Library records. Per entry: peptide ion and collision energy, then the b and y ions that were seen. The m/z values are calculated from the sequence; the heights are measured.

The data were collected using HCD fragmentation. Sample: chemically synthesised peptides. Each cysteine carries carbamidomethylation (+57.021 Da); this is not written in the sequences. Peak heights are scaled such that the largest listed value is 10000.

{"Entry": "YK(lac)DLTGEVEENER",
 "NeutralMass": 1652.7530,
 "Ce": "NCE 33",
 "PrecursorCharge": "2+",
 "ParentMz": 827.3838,
 "msms": {"175.119": [1594, "y1+"], "304.162": [501, "y2+"], "364.187": [3345, "b2+"], "418.204": [1039, "y3+"], "479.214": [5703, "b3+"], "547.247": [1221, "y4+"], "676.290": [1636, "y5+"], "775.358": [2355, "y6+"], "904.401": [883, "y7+"], "961.422": [7227, "y8+"], "1062.470": [7661, "y9+"], "1175.554": [3577, "y10+"], "1290.581": [10000, "y11+"]}}

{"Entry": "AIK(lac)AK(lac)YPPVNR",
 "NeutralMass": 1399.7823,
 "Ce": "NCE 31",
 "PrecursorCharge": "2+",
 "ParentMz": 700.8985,
 "msms": {"175.119": [4866, "y1+"], "185.128": [848, "b2+"], "289.162": [1526, "y2+"], "385.245": [4526, "b3+"], "456.282": [950, "b4+"], "485.283": [1422, "y4+"], "507.287": [161, "b8++"], "582.336": [10000, "y5+"], "608.838": [66, "y9++"], "745.399": [3416, "y6+"], "819.461": [440, "b6+"], "916.514": [111, "b7+"], "945.515": [1423, "y7+"], "1016.552": [4338, "y8+"], "1216.668": [550, "y9+"]}}

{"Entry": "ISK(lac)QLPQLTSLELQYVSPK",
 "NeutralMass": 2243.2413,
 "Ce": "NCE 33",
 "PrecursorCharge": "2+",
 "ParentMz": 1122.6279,
 "msms": {"147.113": [5293, "y1+"], "201.123": [3633, "b2+"], "244.166": [6318, "y2+"], "331.198": [6069, "y3+"], "401.239": [2225, "b3+"], "529.298": [10000, "b4+"], "593.329": [1553, "y5+"], "642.382": [3047, "b5+"], "721.388": [4116, "y6+"], "834.472": [3762, "y7+"], "963.515": [3127, "y8+"], "1076.599": [1235, "y9+"], "1163.631": [2242, "y10+"], "1264.678": [3591, "y11+"], "1377.762": [1989, "y12+"], "1602.874": [8486, "y14+"]}}

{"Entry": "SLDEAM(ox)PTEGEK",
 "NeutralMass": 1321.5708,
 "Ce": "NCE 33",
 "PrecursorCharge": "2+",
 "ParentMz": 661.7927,
 "msms": {"147.113": [3479, "y1+"], "201.123": [6255, "b2+"], "276.155": [1104, "y2+"], "316.150": [719, "b3+"], "445.193": [267, "b4+"], "878.392": [2141, "y8+"], "990.408": [10000, "b9+"], "1007.435": [1242, "y9+"]}}

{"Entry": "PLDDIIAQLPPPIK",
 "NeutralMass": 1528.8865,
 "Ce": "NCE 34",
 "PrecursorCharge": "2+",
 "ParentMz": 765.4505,
 "msms": {"147.113": [4702, "y1+"], "211.144": [1512, "b2+"], "260.197": [845, "y2+"], "326.171": [508, "b3+"], "357.250": [1271, "y3+"], "454.302": [4414, "y4+"], "551.355": [10000, "y5+"], "664.439": [1053, "y6+"], "738.403": [980, "b7+"], "863.535": [1316, "y8+"], "976.619": [675, "y9+"]}}

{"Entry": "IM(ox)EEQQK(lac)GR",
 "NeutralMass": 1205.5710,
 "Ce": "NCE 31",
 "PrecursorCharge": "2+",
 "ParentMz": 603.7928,
 "msms": {"175.119": [10000, "y1+"], "232.140": [1765, "y2+"], "261.127": [2129, "b2+"], "390.169": [1600, "b3+"], "432.257": [1378, "y3+"], "519.212": [750, "b4+"], "547.251": [1368, "y8++"], "560.315": [3872, "y4+"], "647.271": [98, "b5+"], "688.374": [1902, "y5+"], "817.416": [1685, "y6+"], "946.459": [6328, "y7+"], "975.445": [167, "b7+"], "1032.467": [2515, "b8+"], "1093.494": [542, "y8+"]}}

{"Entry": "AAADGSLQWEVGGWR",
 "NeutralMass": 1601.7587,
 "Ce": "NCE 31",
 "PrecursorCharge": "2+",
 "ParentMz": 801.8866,
 "msms": {"143.081": [4958, "b2+"], "175.119": [10000, "y1+"], "214.119": [2155, "b3+"], "329.146": [1951, "b4+"], "386.167": [758, "b5+"], "418.220": [687, "y3+"], "445.219": [159, "y7++"], "473.199": [2075, "b6+"], "475.241": [6509, "y4+"], "574.310": [4956, "y5+"], "609.307": [656, "y10++"], "703.352": [5171, "y6+"], "714.342": [1274, "b8+"], "889.432": [6655, "y7+"], "900.421": [405, "b9+"], "1017.490": [3352, "y8+"], "1029.464": [723, "b10+"], "1130.574": [2058, "y9+"], "1217.606": [1313, "y10+"], "1274.628": [1742, "y11+"], "1389.655": [657, "y12+"], "1460.692": [542, "y13+"]}}

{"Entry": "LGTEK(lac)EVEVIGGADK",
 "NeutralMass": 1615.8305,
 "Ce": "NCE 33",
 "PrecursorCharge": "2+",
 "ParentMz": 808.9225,
 "msms": {"147.113": [2172, "y1+"], "171.113": [892, "b2+"], "262.140": [2131, "y2+"], "272.160": [1395, "b3+"], "333.177": [788, "y3+"], "390.198": [2517, "y4+"], "401.203": [751, "b4+"], "447.220": [10000, "y5+"], "560.304": [5840, "y6+"], "601.319": [365, "b5+"], "608.825": [745, "y11++"], "659.372": [3850, "y7+"], "730.362": [618, "b6+"], "788.415": [6357, "y8+"], "829.430": [438, "b7+"], "887.483": [7354, "y9+"], "958.473": [721, "b8+"], "1016.526": [9424, "y10+"], "1057.541": [660, "b9+"], "1216.642": [6167, "y11+"], "1345.685": [1375, "y12+"], "1446.732": [506, "y13+"], "1503.754": [845, "y14+"]}}

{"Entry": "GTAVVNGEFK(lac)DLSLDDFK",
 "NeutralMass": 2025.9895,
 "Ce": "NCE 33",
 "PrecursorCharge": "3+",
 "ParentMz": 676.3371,
 "msms": {"147.113": [2546, "y1+"], "159.076": [892, "b2+"], "230.114": [10000, "b3+"], "294.181": [3425, "y2+"], "329.182": [2522, "b4+"], "409.208": [1237, "y3+"], "428.250": [663, "b5+"], "524.235": [2289, "y4+"], "637.319": [1719, "y5+"], "724.351": [5693, "y6+"], "837.435": [2627, "y7+"], "952.462": [5708, "y8+"], "1152.578": [1310, "y9+"], "1299.647": [1536, "y10+"]}}

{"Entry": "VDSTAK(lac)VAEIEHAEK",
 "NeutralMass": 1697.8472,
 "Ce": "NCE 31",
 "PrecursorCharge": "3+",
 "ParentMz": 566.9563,
 "msms": {"147.113": [4509, "y1+"], "215.103": [7607, "b2+"], "242.629": [415, "y4++"], "276.155": [670, "y2+"], "302.135": [685, "b3+"], "337.671": [500, "b6++"], "347.193": [1562, "y3+"], "363.693": [514, "y6++"], "403.182": [183, "b4+"], "422.724": [595, "b8++"], "428.214": [95, "y7++"], "463.733": [803, "y8++"], "474.219": [563, "b5+"], "484.251": [3313, "y4+"], "513.267": [1747, "y9++"], "608.309": [31, "b11++"], "613.294": [4690, "y5+"], "648.843": [2234, "y11++"], "674.336": [1078, "b6+"], "676.838": [123, "b12++"], "699.367": [1194, "y12++"], "726.378": [3550, "y6+"], "742.883": [1967, "y13++"], "773.404": [182, "b7+"], "800.397": [1454, "y14++"], "844.441": [204, "b8+"], "855.421": [2898, "y7+"], "926.458": [10000, "y8+"], "1025.526": [7632, "y9+"], "1225.642": [2073, "y10+"], "1296.679": [789, "y11+"], "1397.727": [84, "y12+"]}}